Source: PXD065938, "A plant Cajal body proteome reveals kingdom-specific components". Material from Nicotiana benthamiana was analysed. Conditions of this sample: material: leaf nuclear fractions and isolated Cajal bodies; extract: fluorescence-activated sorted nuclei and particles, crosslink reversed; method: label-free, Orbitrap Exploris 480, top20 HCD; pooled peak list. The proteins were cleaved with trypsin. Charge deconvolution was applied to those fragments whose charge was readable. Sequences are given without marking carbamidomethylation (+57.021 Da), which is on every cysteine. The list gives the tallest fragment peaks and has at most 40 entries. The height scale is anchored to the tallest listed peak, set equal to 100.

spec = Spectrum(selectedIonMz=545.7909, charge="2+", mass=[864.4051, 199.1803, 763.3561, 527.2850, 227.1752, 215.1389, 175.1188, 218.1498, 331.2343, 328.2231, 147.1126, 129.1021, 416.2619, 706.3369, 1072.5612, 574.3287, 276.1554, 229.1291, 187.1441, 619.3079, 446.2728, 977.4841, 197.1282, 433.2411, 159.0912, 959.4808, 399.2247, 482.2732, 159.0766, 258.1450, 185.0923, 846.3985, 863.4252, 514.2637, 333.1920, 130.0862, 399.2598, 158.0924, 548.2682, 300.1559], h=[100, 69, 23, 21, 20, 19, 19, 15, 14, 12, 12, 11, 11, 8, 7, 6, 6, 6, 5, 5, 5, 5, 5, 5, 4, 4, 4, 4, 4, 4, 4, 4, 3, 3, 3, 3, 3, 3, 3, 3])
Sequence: LITGSADQSAK
Probability correct: 99%
Modified residues: none
Formula: C45H79N13O18
Calculated monoisotopic mass: 1089.5666 Da
Precursor mass error: +0.6 ppm
Intensity explained: 71%
Backbone bonds with an ion: 9 of 10
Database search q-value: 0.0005
Peak labels:
* 147.1126 = y1
* 218.1498 = y2
* 433.2411 = y4
* 548.2682 = y5
* 619.3079 = y6
* 706.3369 = y7
* 763.3561 = y8
* 864.4051 = y9
* 977.4841 = y10
* 227.1752 = b2
* 328.2231 = b3
* 129.1021 = y1-H2O
* 130.0862 = y1-NH3
* 846.3985 = y9-H2O
* 959.4808 = y10-H2O
* 199.1803 = a2
* 159.0766 = int(TG)
* 187.1441 = int(IT-CO)
* 197.1282 = int(IT-H2O)
* 215.1389 = int(IT)